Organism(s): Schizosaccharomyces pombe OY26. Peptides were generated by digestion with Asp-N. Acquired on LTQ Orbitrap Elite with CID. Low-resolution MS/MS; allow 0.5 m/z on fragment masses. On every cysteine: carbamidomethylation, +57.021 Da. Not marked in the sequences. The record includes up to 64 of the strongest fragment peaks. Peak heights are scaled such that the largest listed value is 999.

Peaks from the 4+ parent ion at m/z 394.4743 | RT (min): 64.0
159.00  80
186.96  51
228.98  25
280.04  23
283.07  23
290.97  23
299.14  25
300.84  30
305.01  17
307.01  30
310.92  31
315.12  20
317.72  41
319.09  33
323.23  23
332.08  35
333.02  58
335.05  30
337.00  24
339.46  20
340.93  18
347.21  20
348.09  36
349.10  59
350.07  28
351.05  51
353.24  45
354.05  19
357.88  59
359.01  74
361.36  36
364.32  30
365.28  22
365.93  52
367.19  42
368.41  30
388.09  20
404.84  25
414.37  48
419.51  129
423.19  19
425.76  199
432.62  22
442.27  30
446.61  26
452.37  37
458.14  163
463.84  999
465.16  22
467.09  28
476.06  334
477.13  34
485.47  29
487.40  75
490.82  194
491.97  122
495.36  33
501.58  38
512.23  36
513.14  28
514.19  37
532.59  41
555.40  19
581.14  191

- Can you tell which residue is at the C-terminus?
  Histidine, written H.

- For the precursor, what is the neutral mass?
  Neutral mass = 4 × (m/z − 1.00728) = 1573.868 Da.

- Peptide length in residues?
  14 residues long.

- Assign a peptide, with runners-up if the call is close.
  1. DANNPLLGKVRQLH 0.99

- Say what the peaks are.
    419.51 y(7)^2
  425.76 y(11)^3
  463.84 y(12)^3
  476.06 y(8)^2
  512.23 b(5)
  581.14 y(10)^2 or b(11)-18^2

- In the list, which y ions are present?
  y7, y8, y11 and y12.